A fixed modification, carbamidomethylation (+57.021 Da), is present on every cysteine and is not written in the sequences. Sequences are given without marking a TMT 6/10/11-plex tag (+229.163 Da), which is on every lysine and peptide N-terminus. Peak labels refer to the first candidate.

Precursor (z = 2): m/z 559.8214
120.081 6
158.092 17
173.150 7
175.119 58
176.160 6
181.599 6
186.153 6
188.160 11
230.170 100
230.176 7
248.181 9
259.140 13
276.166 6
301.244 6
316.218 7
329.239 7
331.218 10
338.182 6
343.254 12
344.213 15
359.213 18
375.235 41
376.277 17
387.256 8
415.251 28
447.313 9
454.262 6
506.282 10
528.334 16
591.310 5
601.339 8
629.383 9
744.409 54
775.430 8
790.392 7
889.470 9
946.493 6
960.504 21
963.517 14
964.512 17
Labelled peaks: 230.170 -> tag ion, 175.119 -> y1, 744.409 -> b5, 375.235 -> y3, 415.251 -> b2, 158.092 -> y1-NH3, 528.334 -> b3, 344.213 -> b1, 259.140 -> y2-NH3, 629.383 -> b4, 775.430 -> y7, 387.256 -> a2, 316.218 -> a1, 276.166 -> y2, 591.310 -> y5
Suggested sequence: NAITDVTR [almost certain, 99%]
Chemical formula: C44[13C]4H84N13[15N]O16
Precursor error: -1.1 ppm
Intensity explained: 62%
Bond coverage: 7 of 7
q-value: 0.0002

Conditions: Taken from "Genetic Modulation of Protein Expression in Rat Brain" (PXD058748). Taxon: Rattus norvegicus. Recorded for this sample: material: whole brain. The protein sample was treated with trypsin for digestion. Instrument and fragmentation method: Orbitrap Fusion, HCD.